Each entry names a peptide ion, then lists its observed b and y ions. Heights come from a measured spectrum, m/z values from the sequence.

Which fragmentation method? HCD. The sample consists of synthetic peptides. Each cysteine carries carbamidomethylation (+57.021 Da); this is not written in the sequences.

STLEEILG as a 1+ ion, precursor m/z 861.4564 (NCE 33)
> 189.087 12 b2
> 189.123 8 y2
> 302.171 16 b3
> 431.214 53 b4
> 560.256 100 b5
> 673.340 29 b6
> 786.424 4 b7

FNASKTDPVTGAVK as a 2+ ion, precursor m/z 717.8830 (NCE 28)
> 147.113 37 y1
> 246.181 19 y2
> 262.119 57 b2
> 317.218 3 y3
> 333.156 34 b3
> 374.240 16 y4
> 420.188 17 b4
> 475.287 17 y5
> 508.293 9 y10^2
> 531.267 4 b10^2
> 548.283 11 b5
> 551.809 14 y11^2
> 559.777 16 b11^2
> 587.327 44 y12^2
> 595.296 17 b12^2
> 644.349 30 y13^2
> 649.330 14 b6
> 671.409 100 y7
> 764.357 58 b7
> 786.436 35 y8
> 887.483 86 y9
> 960.479 10 b9
> 1015.578 29 y10
> 1061.526 4 b10
> 1102.610 36 y11
> 1118.548 4 b11
> 1173.647 22 y12
> 1189.585 19 b12
> 1288.653 16 b13

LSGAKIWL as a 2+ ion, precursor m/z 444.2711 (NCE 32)
> 132.102 28 y1
> 201.123 29 b2
> 318.181 15 y2
> 329.182 6 b4
> 431.265 5 y3
> 457.277 100 b5
> 559.360 7 y4
> 570.361 9 b6
> 630.397 6 y5
> 687.419 22 y6
> 756.440 10 b7
> 774.451 39 y7

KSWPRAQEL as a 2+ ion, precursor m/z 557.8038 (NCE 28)
> 132.102 6 y1
> 216.134 13 b2
> 261.145 1 y2
> 357.201 1 y6^2
> 402.214 13 b3
> 450.240 6 y7^2
> 492.257 26 b8^2
> 499.266 2 b4
> 616.341 4 y5
> 655.367 1 b5
> 713.394 83 y6
> 726.405 5 b6
> 899.473 48 y7
> 983.506 3 b8
> 986.505 100 y8

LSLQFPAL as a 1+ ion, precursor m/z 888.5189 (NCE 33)
> 201.123 27 b2
> 203.139 8 y2
> 300.192 100 y3
> 314.207 6 b3
> 442.266 43 b4
> 447.260 62 y4
> 575.319 2 y5
> 589.334 28 b5
> 686.387 2 b6
> 757.424 3 b7

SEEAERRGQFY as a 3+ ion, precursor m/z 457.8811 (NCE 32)
> 182.081 36 y1
> 217.082 14 b2
> 329.150 12 y2
> 346.124 1 b3
> 413.720 18 y6^2
> 417.162 1 b4
> 457.208 25 y3
> 458.218 2 b8^2
> 478.241 2 y7^2
> 513.759 23 y8^2
> 514.230 11 y4
> 522.247 11 b9^2
> 578.281 100 y9^2
> 595.781 2 b10^2
> 642.802 38 y10^2
> 670.331 13 y5

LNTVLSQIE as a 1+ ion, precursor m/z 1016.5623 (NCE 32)
> 148.060 8 y1
> 228.134 24 b2
> 261.145 15 y2
> 329.182 100 b3
> 389.203 5 y3
> 428.250 54 b4
> 476.235 6 y4
> 541.334 20 b5
> 589.319 5 y5
> 628.366 6 b6
> 756.425 11 b7
> 869.509 6 b8

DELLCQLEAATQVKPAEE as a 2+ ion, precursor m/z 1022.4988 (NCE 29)
> 148.060 2 y1
> 245.077 61 b2
> 277.103 6 y2
> 348.140 3 y3
> 358.161 100 b3
> 445.193 76 y4
> 471.245 40 b4
> 573.288 80 y5
> 631.276 11 b5
> 672.356 18 y6
> 759.334 14 b6
> 787.380 4 y14^2
> 800.415 13 y7
> 843.922 1 y15^2
> 872.418 16 b7
> 900.464 1 y16^2
> 901.463 30 y8
> 972.500 23 y9
> 1001.461 11 b8
> 1043.537 28 y10
> 1072.498 9 b9
> 1143.535 6 b10
> 1172.579 27 y11
> 1244.583 2 b11
> 1285.663 14 y12
> 1413.722 2 y13

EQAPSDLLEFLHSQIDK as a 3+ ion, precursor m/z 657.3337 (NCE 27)
> 147.113 3 y1
> 258.108 15 b2
> 262.140 4 y2
> 329.146 5 b3
> 364.190 2 y6^2
> 375.224 2 y3
> 494.267 3 y8^2
> 503.282 1 y4
> 558.788 4 y9^2
> 590.314 8 y5
> 615.330 7 y10^2
> 671.872 7 y11^2
> 727.373 9 y6
> 729.385 10 y12^2
> 772.901 19 y13^2
> 821.428 100 y14^2
> 840.457 5 y7
> 856.946 47 y15^2
> 912.444 2 b16^2
> 987.526 7 y8
> 1116.568 6 y9
> 1229.652 3 y10

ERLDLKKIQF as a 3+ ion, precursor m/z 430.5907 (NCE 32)
> 166.086 28 y1
> 286.151 6 b2
> 294.145 3 y2
> 388.755 13 y6^2
> 399.235 2 b3
> 442.272 16 b7^2
> 498.814 8 b8^2
> 514.262 100 b4
> 535.324 10 y4
> 562.843 3 b9^2
> 627.346 9 b5
> 663.419 12 y5
> 755.441 11 b6
> 883.536 4 b7

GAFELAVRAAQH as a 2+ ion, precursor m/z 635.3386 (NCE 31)
> 129.066 4 b2
> 156.077 100 y1
> 276.134 31 b3
> 284.135 7 y2
> 355.172 5 y3
> 376.712 3 y7^2
> 405.177 28 b4
> 422.737 4 b8^2
> 426.210 8 y4
> 433.254 14 y8^2
> 493.775 2 b10^2
> 497.775 16 y9^2
> 518.261 7 b5
> 571.309 45 y10^2
> 582.311 25 y5
> 589.298 8 b6
> 606.828 5 y11^2
> 681.379 36 y6
> 688.366 4 b7
> 752.416 74 y7
> 844.468 9 b8
> 865.500 51 y8
> 915.505 5 b9
> 986.542 27 b10
> 994.543 27 y9
> 1114.600 60 b11
> 1141.611 3 y10

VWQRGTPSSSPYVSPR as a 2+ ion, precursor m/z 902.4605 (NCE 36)
> 175.119 18 y1
> 272.172 26 y2
> 286.155 28 b2
> 359.204 22 y3
> 414.214 6 b3
> 458.272 6 y4
> 570.315 18 b4
> 592.296 5 b11^2
> 627.336 4 b5
> 695.857 12 y13^2
> 718.388 21 y6
> 728.384 27 b6
> 759.887 6 y14^2
> 805.420 13 y7
> 852.926 5 y15^2
> 892.452 7 y8
> 912.469 8 b8
> 979.484 5 y9
> 999.501 5 b9
> 1076.537 100 y10
> 1086.533 33 b10
> 1177.585 6 y11
> 1234.606 61 y12
> 1346.649 12 b12
> 1445.717 6 b13
> 1532.749 7 b14

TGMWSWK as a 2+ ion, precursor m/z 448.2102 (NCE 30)
> 147.113 24 y1
> 159.076 44 b2
> 303.655 2 y4^2
> 333.192 39 y2
> 369.176 8 y5^2
> 420.224 58 y3
> 476.196 2 b4
> 563.228 3 b5
> 606.303 100 y4
> 737.344 55 y5
> 794.365 79 y6